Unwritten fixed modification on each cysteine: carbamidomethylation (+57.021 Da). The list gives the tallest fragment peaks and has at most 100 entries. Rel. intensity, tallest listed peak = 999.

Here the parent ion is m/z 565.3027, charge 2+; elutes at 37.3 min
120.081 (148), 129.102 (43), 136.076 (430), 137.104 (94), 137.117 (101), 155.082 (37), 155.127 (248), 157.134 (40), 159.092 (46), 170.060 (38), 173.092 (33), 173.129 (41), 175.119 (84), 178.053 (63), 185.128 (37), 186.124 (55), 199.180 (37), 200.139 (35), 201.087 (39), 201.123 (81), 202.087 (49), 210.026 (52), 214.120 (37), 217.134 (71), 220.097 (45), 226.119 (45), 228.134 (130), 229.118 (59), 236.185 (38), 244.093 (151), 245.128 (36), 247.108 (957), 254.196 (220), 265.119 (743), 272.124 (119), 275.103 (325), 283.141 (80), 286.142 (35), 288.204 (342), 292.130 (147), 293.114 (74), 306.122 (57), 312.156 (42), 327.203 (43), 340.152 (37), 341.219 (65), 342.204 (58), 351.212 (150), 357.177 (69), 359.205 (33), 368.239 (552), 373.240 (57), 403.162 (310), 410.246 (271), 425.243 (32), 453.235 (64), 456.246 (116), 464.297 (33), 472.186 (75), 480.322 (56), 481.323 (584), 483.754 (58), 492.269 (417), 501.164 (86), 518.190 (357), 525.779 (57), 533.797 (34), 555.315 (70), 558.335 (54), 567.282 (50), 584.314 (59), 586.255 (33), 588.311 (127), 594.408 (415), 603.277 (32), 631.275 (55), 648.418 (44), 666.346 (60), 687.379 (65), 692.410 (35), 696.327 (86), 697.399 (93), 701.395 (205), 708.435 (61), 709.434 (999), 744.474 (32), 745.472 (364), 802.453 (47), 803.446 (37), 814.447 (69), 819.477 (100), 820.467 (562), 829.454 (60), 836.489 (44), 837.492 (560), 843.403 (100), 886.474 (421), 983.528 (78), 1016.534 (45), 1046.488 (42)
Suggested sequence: EYQDLLNVK[+8.0142]
Match confidence: confident, 99%
Modified residues: a heavy SILAC label on K9
Chemical formula: C44[13C]6H80N10[15N]2O17
Error: +0.2 ppm
Share of listed intensity explained: 61%
Backbone bonds with an ion: 7 of 8
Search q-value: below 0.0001
Fragment matches: y1 = 155.127 | y2 = 254.196 | y3 = 368.239 | y4 = 481.323 | y5 = 594.408 | y6 = 709.434 | y7 = 837.492 | b2 = 293.114 | y1-H2O = 137.117 | y2-H2O = 236.185 | y3-NH3 = 351.212 | y4-NH3 = 464.297 | y6-NH3 = 692.410 | y7-H2O = 819.477 | y7-NH3 = 820.467 | y7-H2O++ = 410.246 | y8-NH3 = 983.528 | y8-NH3++ = 492.269 | b2-H2O = 275.103 | b3-H2O = 403.162 | b4-H2O = 518.190 | b5-H2O = 631.275 | a2 = 265.119 | internal-NV-CO = 186.124 | internal-LN-CO = 200.139 | internal-DL-CO = 201.123 | internal-NV = 214.120 | internal-LN = 228.134 | internal-DL = 229.118 | internal-QD = 244.093 | internal-YQ = 292.130 | internal-LNV = 327.203 | internal-LLN = 341.219 | internal-DLL = 342.204 | internal-QDL = 357.177 | internal-DLLN = 456.246 | imm. Y = 136.076

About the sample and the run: Sample organism: Homo sapiens. Sample conditions: strain: PC-3; material: cells; extract: streptavidin pull-down of APEX-biotinylated proteins; silac mix: light empty-vector APEX control and heavy APEX-G3BP1. The digestion used trypsin. Spectra were recorded on Orbitrap Fusion Lumos using HCD fragmentation.